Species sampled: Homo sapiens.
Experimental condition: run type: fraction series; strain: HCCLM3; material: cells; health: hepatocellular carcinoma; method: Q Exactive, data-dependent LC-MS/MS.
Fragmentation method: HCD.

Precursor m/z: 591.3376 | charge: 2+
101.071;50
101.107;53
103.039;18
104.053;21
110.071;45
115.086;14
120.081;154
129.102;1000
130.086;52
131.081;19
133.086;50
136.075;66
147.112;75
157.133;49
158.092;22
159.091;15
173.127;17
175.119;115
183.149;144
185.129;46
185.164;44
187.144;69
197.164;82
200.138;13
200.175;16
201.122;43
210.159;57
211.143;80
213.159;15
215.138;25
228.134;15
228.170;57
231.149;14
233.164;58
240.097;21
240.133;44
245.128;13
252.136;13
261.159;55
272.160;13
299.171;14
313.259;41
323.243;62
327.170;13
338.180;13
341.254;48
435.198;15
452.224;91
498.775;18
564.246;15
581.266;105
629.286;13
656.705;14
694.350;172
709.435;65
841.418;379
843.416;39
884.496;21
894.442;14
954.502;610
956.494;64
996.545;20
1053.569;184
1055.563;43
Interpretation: KVIFLENYR - confident
PTMs: none
Elemental formula: C56H88N14O14
Matched intensity: 52%
Order not shown by the fragments: none
Interpreted peaks: 954.502 y7+ | 841.418 y6+ | 1053.569 y8+ | 694.350 y5+ | 120.081 Imm-F | 175.119 y1+ | 581.266 y4+ | 452.224 y3+ | 211.143 b2-NH3+ | 136.075 Imm-Y | 323.243 b3-H2O+ | 233.164 internal-IF-CO | 210.159 b2-H2O+ | 228.170 b2+ | 261.159 internal-IF | 101.107 a1+ | 341.254 b3+ | 185.164 internal-VI-CO | 313.259 a3+ | 158.092 y1-NH3+ | 200.175 a2+ | 435.198 y3-NH3+ | 213.159 internal-VI | 338.180 y2+